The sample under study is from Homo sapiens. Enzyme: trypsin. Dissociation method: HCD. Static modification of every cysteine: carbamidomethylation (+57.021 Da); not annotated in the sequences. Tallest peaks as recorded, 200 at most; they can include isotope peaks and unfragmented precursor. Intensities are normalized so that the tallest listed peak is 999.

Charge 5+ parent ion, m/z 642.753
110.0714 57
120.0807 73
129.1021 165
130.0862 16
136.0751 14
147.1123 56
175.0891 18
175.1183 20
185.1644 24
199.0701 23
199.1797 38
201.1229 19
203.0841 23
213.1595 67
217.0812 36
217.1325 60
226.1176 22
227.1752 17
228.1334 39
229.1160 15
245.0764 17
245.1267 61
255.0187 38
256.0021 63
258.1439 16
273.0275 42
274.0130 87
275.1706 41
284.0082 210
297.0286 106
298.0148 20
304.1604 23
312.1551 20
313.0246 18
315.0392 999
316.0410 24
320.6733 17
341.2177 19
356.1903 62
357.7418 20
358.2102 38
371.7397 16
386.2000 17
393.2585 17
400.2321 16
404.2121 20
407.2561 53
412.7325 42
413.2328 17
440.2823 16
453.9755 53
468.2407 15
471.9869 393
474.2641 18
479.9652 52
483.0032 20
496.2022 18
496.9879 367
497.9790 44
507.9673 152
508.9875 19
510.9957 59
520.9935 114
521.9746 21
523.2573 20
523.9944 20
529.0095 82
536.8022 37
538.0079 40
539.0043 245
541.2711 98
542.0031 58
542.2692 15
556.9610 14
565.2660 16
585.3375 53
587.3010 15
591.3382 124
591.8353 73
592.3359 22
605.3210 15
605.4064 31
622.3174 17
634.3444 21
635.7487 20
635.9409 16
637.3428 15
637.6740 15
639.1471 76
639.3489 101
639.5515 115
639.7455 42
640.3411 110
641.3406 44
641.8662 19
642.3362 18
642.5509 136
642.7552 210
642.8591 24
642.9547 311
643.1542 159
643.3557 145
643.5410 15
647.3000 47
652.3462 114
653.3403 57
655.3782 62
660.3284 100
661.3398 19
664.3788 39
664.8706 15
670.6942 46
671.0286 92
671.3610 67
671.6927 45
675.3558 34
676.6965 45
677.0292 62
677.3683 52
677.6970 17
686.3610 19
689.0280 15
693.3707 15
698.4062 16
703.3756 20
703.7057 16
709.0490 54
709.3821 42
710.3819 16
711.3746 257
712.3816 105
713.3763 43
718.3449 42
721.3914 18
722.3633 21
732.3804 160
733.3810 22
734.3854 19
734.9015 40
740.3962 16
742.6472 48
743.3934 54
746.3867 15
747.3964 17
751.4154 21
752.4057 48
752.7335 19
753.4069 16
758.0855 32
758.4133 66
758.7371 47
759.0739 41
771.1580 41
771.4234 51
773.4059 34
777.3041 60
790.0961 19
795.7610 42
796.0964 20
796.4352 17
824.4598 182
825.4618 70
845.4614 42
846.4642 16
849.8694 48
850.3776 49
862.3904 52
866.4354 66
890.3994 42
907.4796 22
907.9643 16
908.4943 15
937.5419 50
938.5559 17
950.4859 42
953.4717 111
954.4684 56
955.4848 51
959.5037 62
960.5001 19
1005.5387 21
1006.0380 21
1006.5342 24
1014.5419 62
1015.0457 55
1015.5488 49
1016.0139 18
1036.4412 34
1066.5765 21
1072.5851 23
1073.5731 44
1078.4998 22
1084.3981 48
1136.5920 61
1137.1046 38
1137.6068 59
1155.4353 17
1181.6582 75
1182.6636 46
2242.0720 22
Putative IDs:
- KLLLHHANIESANKDELTPFLLAVHEQK as its M+1 isotope (90%)
Modifications: none
Theoretical neutral mass: 3207.7404 Da
Matched intensity: 36%
Bonds covered: 17 of 27
Taxon: Homo sapiens
Measured neutral mass: 3208.729 Da (M+1 peak)
Peak identities:
ion	m/z
imm(H)	110.0714
imm(F)	120.0807
y1-H2O	129.1021
y1-NH3	130.0862
y1	147.1123
y2-NH3	258.1439
y2	275.1706
y5-NH3^2	312.1551
y5^2	320.6733
y6^2	356.1903
internal PFL	358.2102
b6^2	371.7397
y3-H2O	386.2000
y3	404.2121
b7^2	407.2561
y7^2	412.7325
y7^2 M+1	413.2328
y4-H2O	523.2573
y4	541.2711
y4 M+1	542.2692
b10^2	585.3375
y10^2	591.3382
y10^2 M+1	591.8353
y10^2 M+2	592.3359
b16^3	605.3210
b5	605.4064
p-NH3^5	639.1471
p-NH3^5 M+1	639.3489
p-NH3^5 M+2	639.5515
y5	640.3411
y5 M+1	641.3406
p^5	642.5509
p^5 M+1	642.7552
p^5 M+2	642.9547
p^5 M+3	643.1542
b12-H2O^2	655.3782
b12^2	664.3788
b18^3	676.6965
b18^3 M+1	677.0292
b18^3 M+2	677.3683
b18^3 M+3	677.6970
y6-H2O	693.3707
y12^2	698.4062
b19^3	709.0490
b19^3 M+1	709.3821
y6	711.3746
y6 M+1	712.3816
b13^2	721.3914
b21^3	795.7610
b21^3 M+1	796.0964
b21^3 M+2	796.4352
y7	824.4598
y7 M+1	825.4618
b16^2	907.4796
y8	937.5419
b18-H2O^2	1005.5387
b18-H2O^2 M+1	1006.0380
b18-H2O^2 M+2	1006.5342
b18^2	1014.5419
b18^2 M+1	1015.0457
b18^2 M+2	1015.5488
b20^2	1136.5920
y10	1181.6582
y10 M+1	1182.6636